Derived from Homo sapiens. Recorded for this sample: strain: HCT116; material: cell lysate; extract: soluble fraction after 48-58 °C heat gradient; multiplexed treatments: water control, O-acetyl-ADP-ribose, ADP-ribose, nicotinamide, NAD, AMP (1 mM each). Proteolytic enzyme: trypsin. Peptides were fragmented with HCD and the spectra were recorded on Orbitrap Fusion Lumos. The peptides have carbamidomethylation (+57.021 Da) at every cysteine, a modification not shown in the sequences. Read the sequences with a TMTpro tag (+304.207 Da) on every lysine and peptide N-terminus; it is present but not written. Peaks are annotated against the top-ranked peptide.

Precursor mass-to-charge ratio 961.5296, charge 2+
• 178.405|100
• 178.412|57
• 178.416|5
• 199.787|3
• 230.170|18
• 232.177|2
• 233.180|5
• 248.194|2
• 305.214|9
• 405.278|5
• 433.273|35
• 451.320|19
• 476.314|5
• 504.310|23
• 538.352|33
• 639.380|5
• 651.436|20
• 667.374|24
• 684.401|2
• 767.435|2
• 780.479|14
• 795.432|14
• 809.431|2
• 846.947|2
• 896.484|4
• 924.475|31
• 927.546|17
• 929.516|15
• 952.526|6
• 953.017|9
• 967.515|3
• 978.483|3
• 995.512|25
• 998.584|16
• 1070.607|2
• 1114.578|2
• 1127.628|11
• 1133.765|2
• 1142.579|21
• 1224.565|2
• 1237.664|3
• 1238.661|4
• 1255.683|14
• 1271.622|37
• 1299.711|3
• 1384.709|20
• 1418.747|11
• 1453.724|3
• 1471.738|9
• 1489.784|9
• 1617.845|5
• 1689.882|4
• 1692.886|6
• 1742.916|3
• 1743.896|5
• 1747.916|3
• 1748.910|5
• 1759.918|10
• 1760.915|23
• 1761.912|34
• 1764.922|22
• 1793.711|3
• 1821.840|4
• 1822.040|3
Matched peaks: 305.21 intact tag; 405.28 a(1)+; 433.27 b(1)+; 451.32 y(1)+; 476.31 a(2)+; 504.31 b(2)+; 538.35 y(2)+; 639.38 a(3)+; 651.44 y(3)+; 667.37 b(3)+; 767.44 a(4)+; 780.48 y(4)+; 795.43 b(4)+; 896.48 a(5)+; 924.48 b(5)+; 927.55 y(5)+; 952.53 prec-H2O++; 953.02 prec-NH3++; 967.52 a(6)+; 978.48 b(6)-NH3+; 995.51 b(6)+; 998.58 y(6)+; 1127.63 y(7)+; 1142.58 b(7)+; 1237.66 y(8)-H2O+; 1238.66 y(8)-NH3+; 1255.68 y(8)+; 1271.62 b(8)+; 1384.71 b(9)+; 1418.75 y(9)+; 1453.72 b(10)-H2O+; 1471.74 b(10)+; 1489.78 y(10)+
Rank 1: QAYQEAFEISK [near certain]
Molecular formula: C75[13C]14H138N16[15N]4O26
Calculated monoisotopic mass: 1921.0442 Da
Backbone bonds with an ion: 10 of 10
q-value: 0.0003
Residues the ladder does not order: none